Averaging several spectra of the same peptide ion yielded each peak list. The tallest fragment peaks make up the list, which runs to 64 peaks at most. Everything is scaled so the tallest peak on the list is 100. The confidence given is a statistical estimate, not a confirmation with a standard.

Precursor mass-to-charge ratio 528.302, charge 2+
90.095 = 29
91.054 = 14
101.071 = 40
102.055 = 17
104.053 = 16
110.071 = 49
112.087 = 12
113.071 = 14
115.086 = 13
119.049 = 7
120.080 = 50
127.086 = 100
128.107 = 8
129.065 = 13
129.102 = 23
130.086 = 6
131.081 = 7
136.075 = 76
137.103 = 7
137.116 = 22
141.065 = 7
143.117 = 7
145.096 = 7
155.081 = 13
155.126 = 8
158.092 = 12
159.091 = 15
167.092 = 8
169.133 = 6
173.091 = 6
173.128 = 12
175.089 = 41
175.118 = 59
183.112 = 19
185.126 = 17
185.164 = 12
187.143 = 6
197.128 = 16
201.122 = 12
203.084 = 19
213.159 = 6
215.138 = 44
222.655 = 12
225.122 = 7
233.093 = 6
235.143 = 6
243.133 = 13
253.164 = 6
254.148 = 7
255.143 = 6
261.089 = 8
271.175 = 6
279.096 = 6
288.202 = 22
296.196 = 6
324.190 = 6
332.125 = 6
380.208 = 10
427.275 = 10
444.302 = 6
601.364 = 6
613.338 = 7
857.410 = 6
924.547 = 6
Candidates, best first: {"VTASVGSWIK[Label:13C(6)15N(2)]": "60%"}
Assigned peaks:
mz,ion
137.116,y1-H2O
155.126,y1
159.091,imm(W)
173.128,a2
183.112,b2-H2O
201.122,b2
254.148,b3-H2O

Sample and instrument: The biological source of the sample is Escherichia coli. Frag. method: HCD.